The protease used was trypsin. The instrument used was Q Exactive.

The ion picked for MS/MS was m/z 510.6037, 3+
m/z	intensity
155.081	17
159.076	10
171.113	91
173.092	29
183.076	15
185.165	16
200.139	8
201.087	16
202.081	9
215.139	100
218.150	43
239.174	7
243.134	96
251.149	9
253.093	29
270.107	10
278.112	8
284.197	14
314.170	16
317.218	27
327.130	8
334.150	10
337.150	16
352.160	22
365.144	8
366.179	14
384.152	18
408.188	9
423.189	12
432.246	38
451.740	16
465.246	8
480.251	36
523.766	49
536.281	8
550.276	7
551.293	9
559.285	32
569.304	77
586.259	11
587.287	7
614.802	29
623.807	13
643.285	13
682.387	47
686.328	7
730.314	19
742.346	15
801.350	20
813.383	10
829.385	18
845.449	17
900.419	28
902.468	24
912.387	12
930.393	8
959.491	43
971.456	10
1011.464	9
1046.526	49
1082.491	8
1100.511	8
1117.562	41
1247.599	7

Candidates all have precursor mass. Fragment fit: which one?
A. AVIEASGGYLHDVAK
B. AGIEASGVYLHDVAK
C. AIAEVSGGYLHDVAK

A; AVIEASGGYLHDVAK.

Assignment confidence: 99%
Labelled peaks: {"218.150": "y2+", "317.218": "y3+", "432.246": "y4+", "569.304": "y5+", "682.387": "y6+", "845.449": "y7+", "902.468": "y8+", "451.740": "y8++", "959.491": "y9+", "480.251": "y9++", "1046.526": "y10+", "523.766": "y10++", "1117.562": "y11+", "559.285": "y11++", "623.807": "y12++", "171.113": "b2+", "284.197": "b3+", "200.139": "y2-H2O+", "551.293": "y5-H2O+", "550.276": "y11-H2O++", "614.802": "y12-H2O++", "159.076": "int AS", "173.092": "int EA-CO", "183.076": "int EA-H2O", "201.087": "int EA", "202.081": "int SGG", "215.139": "int IE-CO", "243.134": "int IE", "251.149": "int LH", "253.093": "int HD", "278.112": "int GGY", "314.170": "int IEA", "352.160": "int HDV", "365.144": "int SGGY", "366.179": "int LHD", "465.246": "int LHDV"}